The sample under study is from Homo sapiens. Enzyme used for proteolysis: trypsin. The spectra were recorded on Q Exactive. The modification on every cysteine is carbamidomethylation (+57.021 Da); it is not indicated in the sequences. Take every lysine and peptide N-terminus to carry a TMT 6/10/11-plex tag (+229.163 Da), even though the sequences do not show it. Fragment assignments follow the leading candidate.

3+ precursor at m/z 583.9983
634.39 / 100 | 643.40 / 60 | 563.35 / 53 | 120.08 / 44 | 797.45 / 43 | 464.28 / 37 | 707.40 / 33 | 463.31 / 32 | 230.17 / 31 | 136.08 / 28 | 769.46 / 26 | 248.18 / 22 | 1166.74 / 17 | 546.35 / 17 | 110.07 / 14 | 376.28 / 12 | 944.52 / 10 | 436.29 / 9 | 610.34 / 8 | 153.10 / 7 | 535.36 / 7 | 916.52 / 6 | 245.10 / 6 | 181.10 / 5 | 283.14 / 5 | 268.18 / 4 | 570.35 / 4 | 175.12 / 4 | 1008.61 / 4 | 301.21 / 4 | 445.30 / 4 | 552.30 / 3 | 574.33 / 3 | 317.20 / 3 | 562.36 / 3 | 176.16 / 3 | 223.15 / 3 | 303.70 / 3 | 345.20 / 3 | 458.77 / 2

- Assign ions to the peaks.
  376.28 [y1], 463.31 [y2], 610.34 [y3], 707.40 [y4], 464.28 [b2], 563.35 [b3], 634.39 [b4], 797.45 [b5], 944.52 [b6], 445.30 [y2-H2O], 223.15 [y2-H2O++], 546.35 [y3-CH4SO], 643.40 [y4-CH4SO], 345.20 [y4-H2O++], 436.29 [a2], 535.36 [a3], 769.46 [a5], 916.52 [a6], 245.10 [internal-PM(ox)], 110.07 [immonium H], 120.08 [immonium F], 136.08 [immonium Y], 230.17 [whole tag]

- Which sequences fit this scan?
  #1 PHVAYFVPM(ox)SK (prob. 99%)

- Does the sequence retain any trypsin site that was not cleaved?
  Count: 0.

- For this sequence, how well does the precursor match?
  Error +2.4 ppm vs. calculated m/z 583.9969.

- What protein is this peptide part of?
  Tyrosine--tRNA ligase, cytoplasmic (YARS1, P54577), residues 48 to 58.

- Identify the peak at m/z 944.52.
  m/z 944.52 is labelled b6, which refers to the first 6 residues (PHVAYF), charge 1+.